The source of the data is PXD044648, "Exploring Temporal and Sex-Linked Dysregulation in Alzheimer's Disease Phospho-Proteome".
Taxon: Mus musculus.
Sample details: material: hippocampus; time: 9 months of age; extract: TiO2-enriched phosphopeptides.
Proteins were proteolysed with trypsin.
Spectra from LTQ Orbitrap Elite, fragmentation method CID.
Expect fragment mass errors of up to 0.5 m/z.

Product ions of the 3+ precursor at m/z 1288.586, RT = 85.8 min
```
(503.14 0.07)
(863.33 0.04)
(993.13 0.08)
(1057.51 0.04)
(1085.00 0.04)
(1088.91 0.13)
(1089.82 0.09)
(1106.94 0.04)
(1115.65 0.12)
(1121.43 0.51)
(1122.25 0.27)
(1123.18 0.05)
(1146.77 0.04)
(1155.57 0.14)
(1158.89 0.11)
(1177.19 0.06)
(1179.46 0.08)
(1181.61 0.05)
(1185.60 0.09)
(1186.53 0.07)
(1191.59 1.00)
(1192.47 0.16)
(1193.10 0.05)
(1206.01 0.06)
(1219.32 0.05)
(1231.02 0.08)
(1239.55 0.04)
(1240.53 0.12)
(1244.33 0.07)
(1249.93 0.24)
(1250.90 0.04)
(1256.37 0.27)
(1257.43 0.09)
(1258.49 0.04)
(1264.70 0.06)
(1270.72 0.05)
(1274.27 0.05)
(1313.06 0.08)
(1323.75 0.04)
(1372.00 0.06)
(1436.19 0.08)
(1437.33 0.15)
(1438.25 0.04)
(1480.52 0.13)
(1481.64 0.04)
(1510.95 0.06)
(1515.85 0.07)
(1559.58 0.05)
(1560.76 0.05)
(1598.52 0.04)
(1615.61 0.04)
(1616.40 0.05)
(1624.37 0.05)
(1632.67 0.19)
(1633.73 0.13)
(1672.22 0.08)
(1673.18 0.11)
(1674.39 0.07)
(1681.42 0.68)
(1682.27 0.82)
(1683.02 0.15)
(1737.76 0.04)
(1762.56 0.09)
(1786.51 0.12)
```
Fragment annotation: 1155.57 -> y21++, 1206.01 -> y22++ +T, 1249.93 -> y23++ +S, 1480.52 -> y27++, 1515.85 -> y28++ +A, 1681.42 -> y31++ +PFS, 1786.51 -> y33++ +PI, 1191.59 -> y33+++, 503.14 -> b4, 1436.19 -> b27++, 1598.52 -> b30++ +PNL, 1240.53 -> y23-H2O++, 1672.22 -> y31-H2O++, 1088.91 -> y30+++ or y31-H3PO4+++, 1121.43 -> y31+++ or y10-H3PO4, 1158.89 -> y32+++ or y33-H3PO4+++, 1632.67 -> y30++ or y31-H3PO4++, 1256.37 -> prec-H3PO4+++
Match: YEPIPFSASMNESTPTGITDHIAQGPEPNLEES[+79.9663]PK (firm, 98%)
PTMs: phosphorylation on S33; Theoretical neutral mass: 3862.7285 Da; Explained intensity: 50%; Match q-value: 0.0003; Protein match: OCIA domain-containing protein 1 (Ociad1, Q9CRD0); Precursor neutral mass: 3862.736 Da; Stretches of unproven order: Y1-E2, P3-I4, P5-S7, S9-E12, P15-E27, P28-L30, E31-K35